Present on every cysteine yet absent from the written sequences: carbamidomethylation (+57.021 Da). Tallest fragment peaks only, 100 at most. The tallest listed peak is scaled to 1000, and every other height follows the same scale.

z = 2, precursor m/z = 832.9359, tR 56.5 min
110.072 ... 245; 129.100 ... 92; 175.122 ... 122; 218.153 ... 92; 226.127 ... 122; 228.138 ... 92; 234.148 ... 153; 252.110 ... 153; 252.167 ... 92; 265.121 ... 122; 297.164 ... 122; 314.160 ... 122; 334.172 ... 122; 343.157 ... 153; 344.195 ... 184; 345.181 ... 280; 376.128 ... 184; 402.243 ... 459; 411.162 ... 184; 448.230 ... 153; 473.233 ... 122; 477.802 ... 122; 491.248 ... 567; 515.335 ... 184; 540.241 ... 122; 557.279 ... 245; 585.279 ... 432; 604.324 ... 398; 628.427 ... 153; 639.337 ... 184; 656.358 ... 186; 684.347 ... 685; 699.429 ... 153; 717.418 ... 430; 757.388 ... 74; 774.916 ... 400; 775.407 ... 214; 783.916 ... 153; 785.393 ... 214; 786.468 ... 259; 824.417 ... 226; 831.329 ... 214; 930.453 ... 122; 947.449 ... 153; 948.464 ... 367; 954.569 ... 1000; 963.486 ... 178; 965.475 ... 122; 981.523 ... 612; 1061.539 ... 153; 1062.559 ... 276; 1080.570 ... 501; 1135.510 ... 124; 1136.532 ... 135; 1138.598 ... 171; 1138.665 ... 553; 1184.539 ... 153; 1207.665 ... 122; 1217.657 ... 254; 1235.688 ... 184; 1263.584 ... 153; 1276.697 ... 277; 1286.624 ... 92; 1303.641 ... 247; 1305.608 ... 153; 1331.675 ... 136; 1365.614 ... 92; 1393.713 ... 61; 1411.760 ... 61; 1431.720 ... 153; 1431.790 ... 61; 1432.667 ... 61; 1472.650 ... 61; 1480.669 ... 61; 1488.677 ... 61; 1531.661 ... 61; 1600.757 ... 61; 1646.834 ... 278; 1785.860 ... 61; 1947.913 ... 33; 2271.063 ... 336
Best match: YGLNHVTYLIEQSK
Estimated confidence: almost certain, 99%
Other contenders: -
Mods: none; Intensity explained: 38%; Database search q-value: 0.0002; Precursor neutral mass: 1663.857 Da
Ion assignments: 684.347 b6 | 981.523 y8 | 491.248 y4 | 585.279 b5 | 717.418 y6 | 604.324 y5 | 948.464 b8 | 345.181 y3-NH3 | 1217.657 y10 | 110.072 H immonium | 557.279 a5 | 824.417 precursor-NH3++ | 785.393 b7 | 344.195 y3-H2O | 1431.720 b12 | 234.148 y2 | 1061.539 b9 | 1331.675 y11 | 334.172 b3 | 473.233 y4-H2O | 930.453 b8-H2O | 129.100 y1-H2O | 1286.624 b11-NH3

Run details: Experimental condition: organism: Hordeum vulgare; strain: Golden Promise; material: embryo; extract: phosphopeptide enrichment (HAMMOC, titania). Protease used: trypsin. The data come from TripleTOF 5600.